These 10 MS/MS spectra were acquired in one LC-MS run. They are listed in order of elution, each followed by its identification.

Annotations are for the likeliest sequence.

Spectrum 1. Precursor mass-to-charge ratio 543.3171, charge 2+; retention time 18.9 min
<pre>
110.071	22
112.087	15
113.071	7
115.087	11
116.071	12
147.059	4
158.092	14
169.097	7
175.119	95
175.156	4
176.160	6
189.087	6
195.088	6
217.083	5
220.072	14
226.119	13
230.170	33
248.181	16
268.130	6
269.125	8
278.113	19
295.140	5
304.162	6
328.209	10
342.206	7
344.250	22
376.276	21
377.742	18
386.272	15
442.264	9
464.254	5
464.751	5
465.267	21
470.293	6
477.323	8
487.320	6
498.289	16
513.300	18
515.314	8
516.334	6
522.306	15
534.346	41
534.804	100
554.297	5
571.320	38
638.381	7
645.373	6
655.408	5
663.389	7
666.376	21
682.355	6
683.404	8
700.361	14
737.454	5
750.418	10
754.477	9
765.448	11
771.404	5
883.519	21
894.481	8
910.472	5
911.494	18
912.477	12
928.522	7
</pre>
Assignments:
immonium R-NH3: 112.087
y_1-NH3: 158.092
PA internal: 169.097
y_1: 175.119
cleaved tag: 230.170
y_2: 304.162
b_4^2: 342.206
b_1: 386.272
a_2: 487.320
b_2-NH3: 498.289
b_2: 515.314
p-NH3^2: 534.804
y_5-NH3: 554.297
y_5: 571.320
a_4: 655.408
b_4-NH3: 666.376
y_6-H2O: 682.355
b_4: 683.404
y_6: 700.361
b_5-NH3: 765.448
b_6-NH3: 894.481
Hits:
  [TMT6plex]-REPAVER: 0.90
Chemical formula: C43[13C]4H81N14[15N]O14
Cleavages seen: 5 of 6
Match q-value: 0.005
From protein: Condensin complex subunit 3 (NCAPG, Q9BPX3)
Location: 61-67
Residues the ladder does not order: P3-A4

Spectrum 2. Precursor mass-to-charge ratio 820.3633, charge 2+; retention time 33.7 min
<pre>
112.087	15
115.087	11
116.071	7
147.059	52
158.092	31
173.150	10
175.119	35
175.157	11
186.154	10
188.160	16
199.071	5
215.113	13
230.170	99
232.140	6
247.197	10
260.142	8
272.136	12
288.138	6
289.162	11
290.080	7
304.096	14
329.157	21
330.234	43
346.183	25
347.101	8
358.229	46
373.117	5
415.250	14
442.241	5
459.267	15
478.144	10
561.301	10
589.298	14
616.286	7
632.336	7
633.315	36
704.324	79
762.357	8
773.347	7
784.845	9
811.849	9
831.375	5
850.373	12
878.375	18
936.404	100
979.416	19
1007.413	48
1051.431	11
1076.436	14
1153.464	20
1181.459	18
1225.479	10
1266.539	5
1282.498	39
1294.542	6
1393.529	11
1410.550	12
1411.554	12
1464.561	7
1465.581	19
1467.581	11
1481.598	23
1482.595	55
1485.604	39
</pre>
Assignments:
immonium R-NH3: 112.087
y_1-NH3: 158.092
y_1: 175.119
y_2-NH3: 215.113
cleaved tag: 230.170
y_2: 232.140
C[+71.0371]L-CO internal: 260.142
y_3-NH3: 272.136
C[+71.0371]L internal: 288.138
y_3: 289.162
C[+71.0371]D internal: 290.080
C[+71.0371]E internal: 304.096
y_4-NH3: 329.157
a_1: 330.234
y_4: 346.183
GC[+71.0371]D internal: 347.101
b_1: 358.229
b_2: 415.250
y_5-NH3: 442.241
y_5: 459.267
C[+71.0371]EC[+71.0371] internal: 478.144
a_3: 561.301
b_3: 589.298
y_6-NH3: 616.286
y_6: 633.315
b_4: 704.324
y_7: 762.357
p-NH3^2: 811.849
a_5: 850.373
b_5: 878.375
y_8: 936.404
a_6: 979.416
b_6: 1007.413
y_9: 1051.431
a_7: 1153.464
b_7: 1181.459
y_10: 1225.479
y_11: 1282.498
b_8: 1294.542
Hits:
  [+229.1629]-QGC[+71.0371]DC[+71.0371]EC[+71.0371]LGGGR: 0.90
From protein: 14 kDa phosphohistidine phosphatase (PHPT1, Q9NRX4)
Location: 67-78

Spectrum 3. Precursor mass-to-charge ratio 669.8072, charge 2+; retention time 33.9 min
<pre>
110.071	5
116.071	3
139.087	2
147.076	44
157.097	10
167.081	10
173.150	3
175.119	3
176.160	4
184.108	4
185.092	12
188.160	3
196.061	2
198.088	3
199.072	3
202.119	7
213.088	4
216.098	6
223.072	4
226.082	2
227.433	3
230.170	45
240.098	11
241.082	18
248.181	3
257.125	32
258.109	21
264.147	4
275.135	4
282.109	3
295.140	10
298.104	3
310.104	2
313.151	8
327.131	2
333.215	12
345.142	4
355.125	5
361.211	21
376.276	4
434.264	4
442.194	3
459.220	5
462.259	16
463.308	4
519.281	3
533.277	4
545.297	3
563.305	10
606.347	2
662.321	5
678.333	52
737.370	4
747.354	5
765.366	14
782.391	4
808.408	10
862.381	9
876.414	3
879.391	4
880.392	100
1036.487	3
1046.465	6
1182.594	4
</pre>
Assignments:
y_1: 147.076
PS-CO internal: 157.097
PS-H2O internal: 167.081
PS internal: 185.092
SQ-H2O internal: 198.088
DP internal: 213.088
SQ internal: 216.098
cleaved tag: 230.170
y_2-H2O: 257.125
y_2-NH3: 258.109
y_2: 275.135
PSQ-H2O internal: 295.140
PSQ internal: 313.151
a_1: 333.215
y_3-NH3: 345.142
b_1: 361.211
a_2: 434.264
y_4-NH3: 442.194
y_4: 459.220
b_2: 462.259
b_3-H2O: 545.297
b_3: 563.305
b_4: 678.333
a_5: 737.370
b_5-H2O: 747.354
b_5: 765.366
b_6-H2O: 862.381
b_6: 880.392
b_8-H2O: 1046.465
Hits:
  [TMT6plex]-MTTDSDPSQQ: 0.99
Chemical formula: C50[13C]4H88N13[15N]O23S
Cleavages seen: 8 of 9
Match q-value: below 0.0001
From protein: Intersectin-2 (ITSN2, Q9NZM3)
Location: 1183-1192
Residues the ladder does not order: P7-S8

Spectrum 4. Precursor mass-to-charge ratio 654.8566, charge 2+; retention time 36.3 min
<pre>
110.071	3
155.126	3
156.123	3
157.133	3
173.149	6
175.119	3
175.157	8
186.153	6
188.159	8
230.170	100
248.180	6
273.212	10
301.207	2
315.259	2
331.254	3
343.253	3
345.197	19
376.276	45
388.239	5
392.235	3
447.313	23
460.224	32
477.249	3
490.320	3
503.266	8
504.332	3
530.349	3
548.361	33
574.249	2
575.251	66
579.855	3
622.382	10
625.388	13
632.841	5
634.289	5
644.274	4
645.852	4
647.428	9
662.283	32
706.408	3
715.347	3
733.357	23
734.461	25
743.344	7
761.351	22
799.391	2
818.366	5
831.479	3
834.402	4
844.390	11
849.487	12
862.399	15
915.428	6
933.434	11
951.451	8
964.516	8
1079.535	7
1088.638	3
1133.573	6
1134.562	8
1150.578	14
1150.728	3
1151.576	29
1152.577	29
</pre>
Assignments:
cleaved tag: 230.170
b_1: 345.197
y_1: 376.276
y_2: 447.313
b_2: 460.224
y_3-H2O: 530.349
y_3: 548.361
b_3: 575.251
a_4: 634.289
b_4-H2O: 644.274
p-H2O^2: 645.852
y_4: 647.428
b_4: 662.283
a_5: 733.357
y_5: 734.461
b_5-H2O: 743.344
b_5: 761.351
y_6-H2O: 831.479
a_6: 834.402
b_6-H2O: 844.390
y_6: 849.487
b_6: 862.399
b_7-H2O: 915.428
b_7: 933.434
y_7: 964.516
Hits:
  [TMT6plex]-DDDSVTAK[TMT6plex]: 0.99
Chemical formula: C49[13C]8H95N11[15N]2O21
Cleavages seen: 7 of 7
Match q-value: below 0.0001
From protein: ARF GTPase-activating protein GIT2 (GIT2, Q14161)
Location: 124-131
Residues the ladder does not order: none

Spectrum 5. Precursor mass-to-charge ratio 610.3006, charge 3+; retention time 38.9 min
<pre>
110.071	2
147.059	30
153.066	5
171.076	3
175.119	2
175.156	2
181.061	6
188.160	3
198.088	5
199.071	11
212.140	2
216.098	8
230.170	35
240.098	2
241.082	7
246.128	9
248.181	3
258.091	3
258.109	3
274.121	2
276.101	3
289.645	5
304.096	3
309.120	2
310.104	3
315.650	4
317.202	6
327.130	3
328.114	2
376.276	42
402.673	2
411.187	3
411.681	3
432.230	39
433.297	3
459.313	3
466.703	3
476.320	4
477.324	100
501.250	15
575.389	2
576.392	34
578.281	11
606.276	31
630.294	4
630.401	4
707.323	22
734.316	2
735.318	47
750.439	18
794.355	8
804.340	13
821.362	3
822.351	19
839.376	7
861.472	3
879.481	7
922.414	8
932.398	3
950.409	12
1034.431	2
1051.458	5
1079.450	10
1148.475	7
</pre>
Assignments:
SQ-H2O internal: 198.088
SQ internal: 216.098
cleaved tag: 230.170
QE-H2O internal: 240.098
C[+71.0371]V-CO internal: 246.128
QE internal: 258.109
C[+71.0371]V internal: 274.121
C[+71.0371]E-CO internal: 276.101
C[+71.0371]E internal: 304.096
b_1: 317.202
y_1: 376.276
b_2: 432.230
y_2-H2O: 459.313
y_2: 477.324
y_3: 576.392
a_3: 578.281
b_3: 606.276
a_4: 707.323
b_4: 735.318
y_4: 750.439
a_5: 794.355
b_5-H2O: 804.340
b_5: 822.351
y_5-H2O: 861.472
y_5: 879.481
a_6: 922.414
b_6-H2O: 932.398
b_6: 950.409
a_7: 1051.458
b_7: 1079.450
Hits:
  [+229.1629]-SDC[+71.0371]ESQEC[+71.0371]VTK[+229.1629]: 0.90
From protein: LanC-like protein 2 (LANCL2, Q9NS86)
Location: 167-177

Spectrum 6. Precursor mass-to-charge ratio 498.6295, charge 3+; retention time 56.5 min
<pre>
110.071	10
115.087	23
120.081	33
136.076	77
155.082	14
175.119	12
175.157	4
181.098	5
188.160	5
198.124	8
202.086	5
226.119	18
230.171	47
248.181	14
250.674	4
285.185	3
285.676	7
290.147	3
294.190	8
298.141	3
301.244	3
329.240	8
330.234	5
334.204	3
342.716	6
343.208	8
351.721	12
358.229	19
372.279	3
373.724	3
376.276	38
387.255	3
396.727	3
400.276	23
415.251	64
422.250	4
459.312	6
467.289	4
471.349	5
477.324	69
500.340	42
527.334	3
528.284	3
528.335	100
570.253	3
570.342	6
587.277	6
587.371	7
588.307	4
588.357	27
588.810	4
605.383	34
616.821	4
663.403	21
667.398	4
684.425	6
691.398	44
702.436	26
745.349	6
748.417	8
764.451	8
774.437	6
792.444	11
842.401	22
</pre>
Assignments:
immonium Y: 136.076
PQ-CO internal: 198.124
PQ internal: 226.119
cleaved tag: 230.171
y_3-H2O^2: 294.190
a_1: 330.234
y_4-H2O^2: 342.716
y_4-NH3^2: 343.208
y_4^2: 351.721
b_1: 358.229
y_1: 376.276
a_2: 387.255
b_2: 415.251
y_2-H2O: 459.312
y_2: 477.324
a_3: 500.340
b_3: 528.335
y_3-H2O: 587.371
y_3-NH3: 588.357
y_3: 605.383
a_4: 663.403
y_4-H2O: 684.425
b_4: 691.398
y_4: 702.436
a_5: 764.451
b_5-H2O: 774.437
b_5: 792.444
Hits:
  [TMT6plex]-QGLYTPQTK[TMT6plex]: 0.99
Chemical formula: C62[13C]8H114N14[15N]2O19
Cleavages seen: 8 of 8
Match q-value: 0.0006
From protein: Kinetochore protein NDC80 homolog (NDC80, O14777)
Location: 27-35
Residues the ladder does not order: none

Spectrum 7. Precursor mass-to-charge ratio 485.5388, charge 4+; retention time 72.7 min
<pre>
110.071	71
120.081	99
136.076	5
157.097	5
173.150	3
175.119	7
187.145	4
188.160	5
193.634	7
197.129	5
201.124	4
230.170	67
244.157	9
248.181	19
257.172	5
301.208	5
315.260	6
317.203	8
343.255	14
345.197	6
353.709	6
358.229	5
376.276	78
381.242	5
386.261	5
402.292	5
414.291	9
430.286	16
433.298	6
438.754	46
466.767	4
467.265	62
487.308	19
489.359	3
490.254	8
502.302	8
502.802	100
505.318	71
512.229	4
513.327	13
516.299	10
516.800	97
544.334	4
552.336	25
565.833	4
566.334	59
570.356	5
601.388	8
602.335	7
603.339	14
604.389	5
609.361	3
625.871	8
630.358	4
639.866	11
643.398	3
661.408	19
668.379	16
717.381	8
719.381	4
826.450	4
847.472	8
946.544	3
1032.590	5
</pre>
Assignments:
immonium F: 120.081
GV internal: 157.097
cleaved tag: 230.170
y_2-H2O^2: 244.157
y_1: 376.276
b_2^2: 381.242
b_3^2: 438.754
b_4^2: 467.265
y_2-H2O: 487.308
y_2: 505.318
b_5^2: 516.800
b_6^2: 566.334
y_3: 604.389
b_7^2: 639.866
y_4-H2O: 643.398
y_4: 661.408
b_8^2: 668.379
b_5: 1032.590
Hits:
  [+229.1629]-C[+71.0371]K[+229.1629]DGVVFGVEK[+229.1629]: 0.90
From protein: Proteasome subunit alpha type-3 (PSMA3, P25788)
Location: 42-52

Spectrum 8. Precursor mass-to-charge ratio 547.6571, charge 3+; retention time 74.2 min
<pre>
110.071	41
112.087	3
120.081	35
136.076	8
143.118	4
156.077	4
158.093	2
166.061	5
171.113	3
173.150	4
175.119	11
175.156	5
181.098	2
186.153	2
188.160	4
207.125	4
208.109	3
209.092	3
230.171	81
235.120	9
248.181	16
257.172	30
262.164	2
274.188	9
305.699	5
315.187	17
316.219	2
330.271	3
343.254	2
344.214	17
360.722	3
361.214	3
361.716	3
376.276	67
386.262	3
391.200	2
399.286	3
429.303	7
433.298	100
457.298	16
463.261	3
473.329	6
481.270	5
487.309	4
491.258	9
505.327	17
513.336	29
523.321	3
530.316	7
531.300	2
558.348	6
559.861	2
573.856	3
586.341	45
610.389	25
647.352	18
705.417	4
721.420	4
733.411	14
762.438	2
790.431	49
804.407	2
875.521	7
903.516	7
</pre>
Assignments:
immonium H: 110.071
immonium F: 120.081
GL-CO internal: 143.118
GL internal: 171.113
PH-CO internal: 207.125
cleaved tag: 230.171
PH internal: 235.120
y_2^2: 257.172
y_3^2: 305.699
a_1: 316.219
b_1: 344.214
y_4-NH3^2: 361.214
y_1: 376.276
a_2: 429.303
b_2: 457.298
y_2: 513.336
a_3: 558.348
b_3: 586.341
y_3: 610.389
a_4: 705.417
y_4-NH3: 721.420
b_4: 733.411
a_5: 762.438
b_5: 790.431
a_6: 875.521
b_6: 903.516
Hits:
  [TMT6plex]-NLEFGLQPHK[TMT6plex]: 0.99
Chemical formula: C70[13C]8H123N17[15N]2O19
Cleavages seen: 9 of 9
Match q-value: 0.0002
From protein: G/T mismatch-specific thymine DNA glycosylase (TDG, Q13569)
Location: 249-258
Residues the ladder does not order: none

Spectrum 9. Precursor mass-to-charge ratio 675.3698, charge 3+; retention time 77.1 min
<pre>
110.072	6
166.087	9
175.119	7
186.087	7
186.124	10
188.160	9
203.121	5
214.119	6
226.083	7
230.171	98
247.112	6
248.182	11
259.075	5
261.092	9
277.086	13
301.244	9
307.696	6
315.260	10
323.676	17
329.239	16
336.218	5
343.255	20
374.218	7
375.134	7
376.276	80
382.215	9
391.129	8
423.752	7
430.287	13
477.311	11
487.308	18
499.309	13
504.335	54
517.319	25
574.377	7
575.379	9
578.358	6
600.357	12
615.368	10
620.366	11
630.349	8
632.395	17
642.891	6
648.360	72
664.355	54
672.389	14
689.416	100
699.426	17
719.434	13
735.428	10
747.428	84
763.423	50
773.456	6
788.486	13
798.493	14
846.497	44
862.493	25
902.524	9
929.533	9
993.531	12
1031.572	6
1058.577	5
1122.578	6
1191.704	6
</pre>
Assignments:
GQ internal: 186.087
NV-CO internal: 186.124
NV internal: 214.119
cleaved tag: 230.171
VM[Oxidation] internal: 247.112
M[Oxidation]E-H2O internal: 259.075
M[Oxidation]E internal: 277.086
a_1: 315.260
b_1: 343.255
y_1: 376.276
M[Oxidation]EN internal: 391.129
b_2: 430.287
y_2-NH3: 487.308
b_3-H2O: 499.309
y_2: 504.335
b_3: 517.319
y_3-NH3: 615.368
a_4: 620.366
b_4-H2O: 630.349
y_3: 632.395
b_4: 648.360
y_4-NH3: 672.389
y_4: 689.416
a_5: 719.434
b_5: 747.428
y_5: 788.486
b_6: 846.497
y_6: 902.524
b_7-CH4SO: 929.533
b_7: 993.531
y_7: 1031.572
b_8-CH4SO: 1058.577
b_8: 1122.578
Hits:
  [TMT6plex]-ISSMVVM[Oxidation]ENVGQQK[TMT6plex]: 0.99
Chemical formula: C80[13C]8H152N20[15N]2O27S2
Cleavages seen: 13 of 13
From protein: ATP-dependent DNA helicase Q1 (RECQL, P46063)
Location: 426-439
Residues the ladder does not order: none

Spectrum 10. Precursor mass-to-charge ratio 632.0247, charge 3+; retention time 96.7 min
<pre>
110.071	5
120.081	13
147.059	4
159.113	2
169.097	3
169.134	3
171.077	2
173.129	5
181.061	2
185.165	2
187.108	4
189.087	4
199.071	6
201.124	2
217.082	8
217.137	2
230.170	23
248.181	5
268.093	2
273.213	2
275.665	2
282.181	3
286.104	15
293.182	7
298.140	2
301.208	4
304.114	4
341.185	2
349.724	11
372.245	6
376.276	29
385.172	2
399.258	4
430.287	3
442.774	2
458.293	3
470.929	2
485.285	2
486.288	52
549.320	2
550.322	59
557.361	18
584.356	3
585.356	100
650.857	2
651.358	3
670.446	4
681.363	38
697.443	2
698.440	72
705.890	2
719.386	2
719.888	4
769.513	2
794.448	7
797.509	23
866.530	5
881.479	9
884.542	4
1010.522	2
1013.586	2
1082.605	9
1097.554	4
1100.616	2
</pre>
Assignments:
VS-CO internal: 159.113
VS-H2O internal: 169.097
SL-CO internal: 173.129
VS internal: 187.108
SE-CO internal: 189.087
SE-H2O internal: 199.071
SL internal: 201.124
SE internal: 217.082
cleaved tag: 230.170
a_1: 273.213
y_2^2: 275.665
SES-H2O internal: 286.104
b_1: 301.208
SES internal: 304.114
y_3^2: 341.185
b_2: 372.245
y_1: 376.276
VLVS internal: 399.258
a_3: 458.293
b_3: 486.288
y_2: 550.322
a_4: 557.361
b_4: 585.356
a_5: 670.446
y_3: 681.363
b_5: 698.440
a_6: 769.513
y_4: 794.448
b_6: 797.509
b_7-H2O: 866.530
y_5: 881.479
b_7: 884.542
y_6: 1010.522
b_8: 1013.586
b_9-H2O: 1082.605
y_7: 1097.554
b_9: 1100.616
Hits:
  [+229.1629]-AANVLVSESLMC[+71.0371]K[+229.1629]: 0.90
From protein: Tyrosine-protein kinase Lyn (LYN, P07948)
Location: 370-382

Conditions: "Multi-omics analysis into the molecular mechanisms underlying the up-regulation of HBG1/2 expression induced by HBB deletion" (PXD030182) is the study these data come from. Source species: Homo sapiens. FASP trypsin digestion, 6-plex TMT labelling, HPLC peptide fractionation, TiO2 phosphopeptide enrichment; nano-LC (EASY-nLC 1000) C18 gradient with formic acid/acetonitrile, Orbitrap Exploris 480, DDA top-15 HCD. Experimental condition: strain: HUDEP2; material: cells; mixed conditions: wild type and HBB knockout. Proteolysis: trypsin. Fragmentation | HCD.